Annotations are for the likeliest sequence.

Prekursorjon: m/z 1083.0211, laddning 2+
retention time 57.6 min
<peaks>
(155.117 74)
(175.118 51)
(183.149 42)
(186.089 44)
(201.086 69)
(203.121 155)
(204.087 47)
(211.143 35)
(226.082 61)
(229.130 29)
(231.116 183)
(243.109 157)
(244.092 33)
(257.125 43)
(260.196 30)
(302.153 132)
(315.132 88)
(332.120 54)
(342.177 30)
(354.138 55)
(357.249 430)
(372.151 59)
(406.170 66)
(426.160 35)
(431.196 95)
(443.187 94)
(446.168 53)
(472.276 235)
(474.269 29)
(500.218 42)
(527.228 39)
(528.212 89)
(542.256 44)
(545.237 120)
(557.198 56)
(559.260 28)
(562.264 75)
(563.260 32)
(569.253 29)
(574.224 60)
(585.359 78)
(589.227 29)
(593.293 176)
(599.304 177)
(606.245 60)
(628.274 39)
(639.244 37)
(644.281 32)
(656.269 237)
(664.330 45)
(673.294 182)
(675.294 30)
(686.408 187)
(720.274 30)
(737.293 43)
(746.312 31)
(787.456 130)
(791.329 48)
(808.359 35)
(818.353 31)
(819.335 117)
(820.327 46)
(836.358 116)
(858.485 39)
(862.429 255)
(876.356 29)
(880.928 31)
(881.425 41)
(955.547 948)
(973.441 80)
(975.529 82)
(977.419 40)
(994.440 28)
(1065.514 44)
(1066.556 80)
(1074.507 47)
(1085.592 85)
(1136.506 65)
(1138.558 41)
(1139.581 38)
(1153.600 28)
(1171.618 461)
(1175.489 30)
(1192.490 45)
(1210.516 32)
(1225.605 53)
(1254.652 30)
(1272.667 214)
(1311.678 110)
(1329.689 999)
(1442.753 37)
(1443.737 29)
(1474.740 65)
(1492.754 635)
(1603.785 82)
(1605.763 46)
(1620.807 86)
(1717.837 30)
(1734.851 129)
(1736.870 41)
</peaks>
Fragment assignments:
mz,ion
1329.689,y13
955.547,y9
1492.754,y14
1171.618,y11
357.249,y3
656.269,b6-17
472.276,y4
1272.667,y12
686.408,y6
231.116,b2
673.294,b6
599.304,PATTID internal
243.109,NQ internal
203.121,a2
302.153,b3
787.456,y7
1734.851,y16
545.237,b5
819.335,b7-17
836.358,b7
1311.678,y13-18
431.196,b4
443.187,AENQ internal
528.212,b5-17
315.132,AEN internal
1620.807,y15
1603.785,y15-17
585.359,y5
201.086,AE internal
406.170,NQY internal
1474.740,y14-18
226.082,EN-18 internal
372.151,ENQ internal
354.138,ENQ-18 internal
446.168,MAEN internal
1074.507,precursor-17^2
1192.490,b11-18
183.149,PI-28 internal
858.485,y8
527.228,b5-18
211.143,PI internal
244.092,EN internal
818.353,b7-18
1254.652,y12-18
260.196,y2
1717.837,y16-17
876.356,b8-17
1153.600,y11-18
Best hit: VMAENQYGTSEPATTIDPIK
Probability: 99%
Modifications: none; Calculated mass: 2164.0358 Da; Matched intensity: 74%; Order not fixed by the main ion series: V1-M2, S10-E11, I19-K20

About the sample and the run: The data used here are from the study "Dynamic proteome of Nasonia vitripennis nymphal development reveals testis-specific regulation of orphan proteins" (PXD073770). Source organism: Nasonia vitripennis. Digested with trypsin. Instrument used: Q Exactive HF.